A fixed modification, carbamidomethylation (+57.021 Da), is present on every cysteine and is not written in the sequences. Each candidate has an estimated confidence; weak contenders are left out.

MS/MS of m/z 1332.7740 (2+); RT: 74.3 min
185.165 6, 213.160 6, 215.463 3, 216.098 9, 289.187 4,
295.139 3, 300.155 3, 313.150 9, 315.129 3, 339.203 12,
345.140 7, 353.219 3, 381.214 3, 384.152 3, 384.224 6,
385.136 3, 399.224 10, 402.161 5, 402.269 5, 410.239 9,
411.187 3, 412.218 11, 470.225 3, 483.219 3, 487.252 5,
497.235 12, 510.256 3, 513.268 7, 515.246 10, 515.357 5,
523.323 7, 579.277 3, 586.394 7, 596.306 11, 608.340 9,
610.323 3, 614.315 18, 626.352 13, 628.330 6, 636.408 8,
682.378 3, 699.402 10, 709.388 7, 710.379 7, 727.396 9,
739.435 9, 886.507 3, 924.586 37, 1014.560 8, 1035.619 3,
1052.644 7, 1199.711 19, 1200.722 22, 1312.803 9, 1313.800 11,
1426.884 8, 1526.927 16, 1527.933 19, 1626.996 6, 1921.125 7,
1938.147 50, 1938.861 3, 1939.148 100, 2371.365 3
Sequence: VLSQEGIPTNVTLIFQPLQALLAAK
Posterior probability: 99%
Modified residues: none
Elemental formula: C123H206N30O35
Calculated mass: 2663.5262 Da
Precursor error: +2.7 ppm
Share of listed intensity explained: 78%
Bond coverage: 12 of 24
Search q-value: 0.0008
Source protein: Probable transaldolase (tal, B5Y9V1)
Residues: 96-120
Measured neutral mass: 2663.533 Da
Peak annotations: a2 (185.165) | b2 (213.160) | y3 (289.187) | internal PTN-H2O (295.139) | internal EGI (300.155) | internal PTN (313.150) | internal QEG (315.129) | internal QPL (339.203) | internal SQE (345.140) | internal SQEG (402.161) | y4 (402.269) | b4-H2O (410.239) | internal PTNV (412.218) | internal PTNVT (513.268) | y5 (515.357) | internal PLQAL (523.323) | y6 (586.394) | b6-H2O (596.306) | b6 (614.315) | internal PTNVTL (626.352) | internal PLQALL (636.408) | a7 (699.402) | b7-H2O (709.388) | b7-NH3 (710.379) | b7 (727.396) | y9 (924.586) | y10-NH3 (1035.619) | y10 (1052.644) | y11 (1199.711) | y11 iso1 (1200.722) | y12 (1312.803) | y12 iso1 (1313.800) | y14 (1526.927) | y14 iso1 (1527.933) | y18-NH3 (1921.125) | y18 (1938.147) | y18 iso1 (1939.148)

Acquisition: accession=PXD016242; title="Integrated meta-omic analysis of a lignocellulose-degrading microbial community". The sample: organism: SEM1b microbial consortium (Ruminiclostridium thermocellum, Coprothermobacter proteolyticus, Methanothermobacter thermautotrophicus and others); material: cells from culture; medium: spruce cellulose medium; time: 13 h. Protease for the digest: trypsin. MS2 spectra: HCD, acquired on Q Exactive.